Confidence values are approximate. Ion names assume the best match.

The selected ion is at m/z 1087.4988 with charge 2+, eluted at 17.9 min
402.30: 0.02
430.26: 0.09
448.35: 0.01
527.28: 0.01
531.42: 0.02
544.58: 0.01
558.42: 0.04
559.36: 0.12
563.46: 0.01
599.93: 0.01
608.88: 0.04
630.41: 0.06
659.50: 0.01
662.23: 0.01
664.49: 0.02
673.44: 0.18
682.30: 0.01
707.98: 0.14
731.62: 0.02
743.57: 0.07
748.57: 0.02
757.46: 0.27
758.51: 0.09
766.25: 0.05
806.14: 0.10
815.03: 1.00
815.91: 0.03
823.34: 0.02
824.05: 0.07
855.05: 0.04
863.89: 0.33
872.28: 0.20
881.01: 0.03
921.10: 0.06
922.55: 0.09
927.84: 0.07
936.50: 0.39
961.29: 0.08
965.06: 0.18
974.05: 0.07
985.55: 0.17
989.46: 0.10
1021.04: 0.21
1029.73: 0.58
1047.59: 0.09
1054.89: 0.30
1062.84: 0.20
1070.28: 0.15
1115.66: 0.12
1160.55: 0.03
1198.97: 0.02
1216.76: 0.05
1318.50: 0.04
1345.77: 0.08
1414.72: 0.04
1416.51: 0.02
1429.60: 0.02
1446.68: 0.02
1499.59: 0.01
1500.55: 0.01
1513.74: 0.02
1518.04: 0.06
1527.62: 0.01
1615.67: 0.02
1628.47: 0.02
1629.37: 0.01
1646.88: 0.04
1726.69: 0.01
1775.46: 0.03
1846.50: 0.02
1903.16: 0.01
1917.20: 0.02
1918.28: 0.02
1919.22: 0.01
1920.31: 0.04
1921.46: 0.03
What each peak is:
b2: 430.26
b3: 559.36
b4: 630.41
b6: 1115.66
b7: 1216.76
b7++: 608.88
b8: 1345.77
b8++: 673.44
b12++: 921.10
b13++: 985.55
y9-H3PO4: 961.29
y11-H3PO4: 1446.68
y13-H3PO4: 1646.88
y13-H3PO4++: 824.05
b9-H3PO4: 1414.72
b9-H3PO4++: 707.98
b10-H3PO4: 1513.74
b10-H3PO4++: 757.46
b11-H3PO4++: 815.03
b12-H3PO4++: 872.28
b13-H3PO4++: 936.50
b14-H3PO4++: 965.06
a2: 402.30
a3: 531.42
b11++ or y13-H2O++: 863.89
Top hit: (tmt)-AEEAQK(tmt)TES(ph)VDNEGE [secure, 99%]
Modifications: a TMT 6/10/11-plex tag on the N-terminus, a TMT 6/10/11-plex tag on K6 and phosphorylation on S9 | Intensity explained: 56% | Bonds covered: 8 of 14 | From protein: High mobility group nucleosome-binding domain-containing protein 3 (HMGN3, Q15651) | Position in protein: 85-99 | Protein's organism: Homo sapiens | Residues the ladder does not order: A1-E2, Q5-K6, S9-N12, G14-E15

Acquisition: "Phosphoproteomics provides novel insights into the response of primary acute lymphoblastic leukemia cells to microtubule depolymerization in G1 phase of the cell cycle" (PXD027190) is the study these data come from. Species sampled: Homo sapiens. Conditions of this sample: strain: ALL-5 primary acute lymphoblastic leukemia cells; material: cells (G1 phase, elutriated); health: acute lymphoblastic leukemia; medium: Iscove's Modified Dulbecco's Medium with supplements; extract: phosphopeptide enriched (TiO2 and Fe-NTA). The digesting enzyme was trypsin. The data come from Orbitrap Fusion Lumos. Fragment m/z values are accurate only to about 0.5.